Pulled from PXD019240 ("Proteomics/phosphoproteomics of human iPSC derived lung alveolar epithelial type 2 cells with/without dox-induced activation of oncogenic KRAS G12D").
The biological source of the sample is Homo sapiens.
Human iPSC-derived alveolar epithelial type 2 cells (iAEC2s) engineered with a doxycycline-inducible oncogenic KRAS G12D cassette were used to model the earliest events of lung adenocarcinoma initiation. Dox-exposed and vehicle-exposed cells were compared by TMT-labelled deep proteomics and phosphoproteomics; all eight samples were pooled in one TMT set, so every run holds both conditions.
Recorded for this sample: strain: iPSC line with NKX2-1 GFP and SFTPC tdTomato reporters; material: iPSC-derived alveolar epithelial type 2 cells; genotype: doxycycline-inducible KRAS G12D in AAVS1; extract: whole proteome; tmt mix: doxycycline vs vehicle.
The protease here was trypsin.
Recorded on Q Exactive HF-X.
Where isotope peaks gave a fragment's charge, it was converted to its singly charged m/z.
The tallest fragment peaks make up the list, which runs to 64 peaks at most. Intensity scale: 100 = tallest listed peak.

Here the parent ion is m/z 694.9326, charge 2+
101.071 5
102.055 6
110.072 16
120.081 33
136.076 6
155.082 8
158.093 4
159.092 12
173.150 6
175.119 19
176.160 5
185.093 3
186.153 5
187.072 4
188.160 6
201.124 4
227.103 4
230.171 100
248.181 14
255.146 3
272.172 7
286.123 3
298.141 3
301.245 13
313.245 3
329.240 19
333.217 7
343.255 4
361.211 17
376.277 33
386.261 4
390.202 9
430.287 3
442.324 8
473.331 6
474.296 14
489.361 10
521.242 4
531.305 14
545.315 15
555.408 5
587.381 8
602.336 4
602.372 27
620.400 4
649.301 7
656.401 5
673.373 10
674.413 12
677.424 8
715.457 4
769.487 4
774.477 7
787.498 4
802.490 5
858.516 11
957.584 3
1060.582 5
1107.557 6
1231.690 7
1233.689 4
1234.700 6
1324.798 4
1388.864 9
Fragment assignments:
376.28 → y1 +K[TMT6plex]
602.37 → y3 +PE
715.46 → y4 +L
802.49 → y5 +S
361.21 → b1 +[TMT6plex]-M
474.30 → b2 +L
587.38 → b3 +L
674.41 → b4 +S
787.50 → b5 +L
656.40 → b4-H2O
769.49 → b5-H2O
333.22 → a1
1388.86 → p
102.06 → E immonium
230.17 → tag ion
Interpretation: [TMT6plex]-MLLSLPEK[TMT6plex]
How sure: 0.99
Modified residues: a TMT 6/10/11-plex tag on the N-terminus and a TMT 6/10/11-plex tag on K8
Chemical formula: C58[13C]8H115N11[15N]2O16S
Monoisotopic mass: 1387.8515 Da
Mass error: -0.6 ppm
Bonds covered: 6 of 7
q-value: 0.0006
Protein's organism: Homo sapiens
Observed mass: 1387.851 Da